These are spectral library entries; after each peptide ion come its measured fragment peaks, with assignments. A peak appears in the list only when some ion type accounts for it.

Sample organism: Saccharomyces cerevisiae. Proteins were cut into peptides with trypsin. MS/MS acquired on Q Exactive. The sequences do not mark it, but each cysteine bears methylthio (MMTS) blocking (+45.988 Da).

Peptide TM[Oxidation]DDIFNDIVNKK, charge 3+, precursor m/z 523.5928
  pic 120.081 / 100 immonium F
  pic 129.102 / 50 y(1)-18
  pic 130.086 / 18 y(1)-17
  pic 147.113 / 40 y(1)
  pic 389.251 / 13 y(3)
  pic 479.143 / 20 b(4)
  pic 488.319 / 32 y(4)
  pic 592.231 / 12 b(5)
  pic 830.480 / 15 y(7)
  pic 977.543 / 10 y(8)
Match confidence: confident